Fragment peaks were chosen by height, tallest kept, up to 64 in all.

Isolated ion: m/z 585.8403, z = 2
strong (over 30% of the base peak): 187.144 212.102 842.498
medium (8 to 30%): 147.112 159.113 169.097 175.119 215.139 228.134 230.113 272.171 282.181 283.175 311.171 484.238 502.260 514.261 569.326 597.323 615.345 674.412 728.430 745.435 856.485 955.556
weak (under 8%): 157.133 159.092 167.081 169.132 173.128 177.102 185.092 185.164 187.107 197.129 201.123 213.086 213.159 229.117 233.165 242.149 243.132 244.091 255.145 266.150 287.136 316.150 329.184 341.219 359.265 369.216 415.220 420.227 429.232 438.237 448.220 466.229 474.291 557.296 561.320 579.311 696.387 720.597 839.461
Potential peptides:
- AASVPALSDLVK | 99%
Mods: none; Chemical formula: C52H91N13O17; Monoisotopic mass: 1169.6656 Da; Mass error: +0.4 ppm; Source protein: SH3 and multiple ankyrin repeat domains protein 2 (SHANK2, Q9UPX8); Protein positions: 1428-1439; Protein's organism: Homo sapiens
Peak identities: y8 at 842.498, b3-18 at 212.102, b3 at 230.113, PALSD internal at 484.238, PALSDL internal at 597.323, y1 at 147.112, y7 at 745.435, b4-18 at 311.171, y6 at 674.412, PAL internal at 282.181, y5 at 561.320, y3 at 359.265, LSD internal at 316.150, LSDL internal at 429.232, b4 at 329.184, y4 at 474.291, SDLV internal at 415.220

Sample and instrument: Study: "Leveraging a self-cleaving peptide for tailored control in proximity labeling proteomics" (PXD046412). Sample species: Homo sapiens. enzyme=trypsin. MS/MS acquired on Q Exactive HF. The peak lists were processed by MaxQuant, which moves fragments of known charge to their 1+ m/z.